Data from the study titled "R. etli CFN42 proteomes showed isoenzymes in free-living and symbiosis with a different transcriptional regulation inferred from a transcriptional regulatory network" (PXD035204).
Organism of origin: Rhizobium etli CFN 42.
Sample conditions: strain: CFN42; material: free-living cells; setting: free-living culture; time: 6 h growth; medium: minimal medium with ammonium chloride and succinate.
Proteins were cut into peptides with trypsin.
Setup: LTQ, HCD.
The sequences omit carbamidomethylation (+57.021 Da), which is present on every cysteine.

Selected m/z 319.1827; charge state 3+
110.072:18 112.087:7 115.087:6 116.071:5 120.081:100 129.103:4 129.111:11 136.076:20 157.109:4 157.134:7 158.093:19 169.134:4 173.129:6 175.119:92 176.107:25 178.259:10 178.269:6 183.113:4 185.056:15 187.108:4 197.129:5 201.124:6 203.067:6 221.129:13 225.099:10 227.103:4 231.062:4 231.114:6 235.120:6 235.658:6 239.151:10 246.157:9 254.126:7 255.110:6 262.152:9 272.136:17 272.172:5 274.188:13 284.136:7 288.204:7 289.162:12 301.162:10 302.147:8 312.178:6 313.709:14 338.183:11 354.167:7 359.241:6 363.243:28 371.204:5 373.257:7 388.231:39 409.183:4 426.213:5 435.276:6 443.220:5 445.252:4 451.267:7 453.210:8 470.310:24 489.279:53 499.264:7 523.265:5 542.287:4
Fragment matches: 175.119 y1 | 363.243 y6^2 | 470.310 y4 | 158.093 y1-17 | 313.709 y5^2 | 274.188 y2 | 373.257 y3 | 112.087 imm. R-17 | 235.658 y4^2 | 203.067 a2 | 371.204 int DVR | 157.109 y1-18 | 231.062 b2
Proposed sequence: DDVRPVVR - 99%
Calculated monoisotopic mass: 954.5247 Da
Intensity explained: 28%
Bond coverage: 6 of 7
Protein match: UvrABC system protein B (uvrB, Q2K749)
Organism: Rhizobium etli
Neutral mass: 954.526 Da